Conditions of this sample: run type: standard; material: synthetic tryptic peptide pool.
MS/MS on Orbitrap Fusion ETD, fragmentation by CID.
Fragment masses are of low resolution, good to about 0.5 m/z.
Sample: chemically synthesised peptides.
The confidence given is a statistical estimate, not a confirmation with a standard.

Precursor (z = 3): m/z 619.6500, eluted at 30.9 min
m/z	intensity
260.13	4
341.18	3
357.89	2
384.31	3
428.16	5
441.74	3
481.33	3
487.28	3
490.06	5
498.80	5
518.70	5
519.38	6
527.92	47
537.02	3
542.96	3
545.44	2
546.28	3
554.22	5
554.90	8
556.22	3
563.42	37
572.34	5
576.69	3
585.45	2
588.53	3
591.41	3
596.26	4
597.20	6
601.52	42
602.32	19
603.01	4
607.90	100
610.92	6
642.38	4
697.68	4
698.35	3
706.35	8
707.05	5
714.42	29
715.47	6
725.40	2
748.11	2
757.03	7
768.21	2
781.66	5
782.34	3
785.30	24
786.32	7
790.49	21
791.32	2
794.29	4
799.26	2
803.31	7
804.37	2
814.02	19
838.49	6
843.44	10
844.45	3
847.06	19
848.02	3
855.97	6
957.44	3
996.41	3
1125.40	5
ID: ETNTKNDPNELNNLIK [99%]
Calculated mass: 1855.9276 Da
Precursor error: +0.3 ppm
Share of listed intensity explained: 57%
Bonds covered: 12 of 15
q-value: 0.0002
Measured neutral mass: 1855.928 Da
Order not shown by the fragments: E1-T2, N13-L14, I15-K16
Marked peaks:
260.13	4	y2
341.18	3	n/a
357.89	2	n/a
384.31	3	n/a
428.16	5	b4-H2O
441.74	3	n/a
481.33	3	n/a
487.28	3	y4
490.06	5	n/a
498.80	5	n/a
518.70	5	n/a
519.38	6	n/a
527.92	47	y9(2+)
537.02	3	n/a
542.96	3	n/a
545.44	2	n/a
546.28	3	n/a
554.22	5	n/a
554.90	8	n/a
556.22	3	b5-H2O
563.42	37	b10-H2O(2+)
572.34	5	b10(2+)
576.69	3	n/a
585.45	2	y10(2+)
588.53	3	n/a
591.41	3	n/a
596.26	4	n/a
597.20	6	n/a
601.52	42	y5
602.32	19	y5 iso1
603.01	4	n/a
607.90	100	n/a
610.92	6	n/a
642.38	4	y11(2+)
697.68	4	n/a
698.35	3	n/a
706.35	8	y12(2+)
707.05	5	n/a
714.42	29	y6
715.47	6	y6 iso1
725.40	2	n/a
748.11	2	n/a
757.03	7	y13(2+)
768.21	2	n/a
781.66	5	n/a
782.34	3	n/a
785.30	24	b7-H2O
786.32	7	n/a
790.49	21	b14-H2O(2+)
791.32	2	n/a
794.29	4	n/a
799.26	2	n/a
803.31	7	b7
804.37	2	b7 iso1
814.02	19	y14(2+)
838.49	6	n/a
843.44	10	y7
844.45	3	y7 iso1
847.06	19	b15-H2O(2+)
848.02	3	n/a
855.97	6	n/a
957.44	3	y8
996.41	3	n/a
1125.40	5	n/a